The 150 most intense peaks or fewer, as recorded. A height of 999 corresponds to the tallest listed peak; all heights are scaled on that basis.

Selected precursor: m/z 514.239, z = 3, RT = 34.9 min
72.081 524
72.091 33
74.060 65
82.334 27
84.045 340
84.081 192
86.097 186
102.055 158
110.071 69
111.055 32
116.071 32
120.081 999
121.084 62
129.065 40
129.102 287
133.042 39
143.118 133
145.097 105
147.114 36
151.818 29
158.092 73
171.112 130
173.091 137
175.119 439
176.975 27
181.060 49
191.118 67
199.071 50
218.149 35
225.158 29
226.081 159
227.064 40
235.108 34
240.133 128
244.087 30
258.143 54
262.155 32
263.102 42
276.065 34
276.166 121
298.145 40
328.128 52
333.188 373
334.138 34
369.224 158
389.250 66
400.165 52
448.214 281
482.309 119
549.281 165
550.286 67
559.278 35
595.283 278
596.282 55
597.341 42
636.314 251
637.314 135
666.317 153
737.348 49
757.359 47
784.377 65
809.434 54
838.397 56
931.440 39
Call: EKEC(cam)GVTAAFDASR
Estimated confidence: confident
Mods: carbamidomethylation on C4 | Theoretical neutral mass: 1539.6988 Da | Share of listed intensity explained: 61% | Backbone bonds with an ion: 9 of 13 | Neutral mass: 1539.695 Da
Peak annotations:
120.081,Imm-F
72.081,Imm-V
175.119,y1
333.188,y3
84.045,Imm-E-H2O
448.214,y4
595.283,y5
84.081,Imm-K-NH3
102.055,a1
666.317,y6
173.091,internal TA
240.133,b2-H2O
145.097,internal TA-CO
158.092,y1-NH3
74.060,Imm-T
121.084,Imm-F M+1
838.397,y8
596.282,y5 M+1
258.143,b2
737.348,y7
263.102,internal FD
298.145,y5^2
133.042,Imm-C(cam)
235.108,internal FD-CO
334.138,internal AFD
262.155,y2

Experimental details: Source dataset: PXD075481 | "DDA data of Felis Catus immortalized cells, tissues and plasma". The sample originates from Felis catus. Experimental condition: material: brain tissue; health: healthy. Digest: trypsin. Fragment spectra were generated by HCD and measured on Q Exactive HF.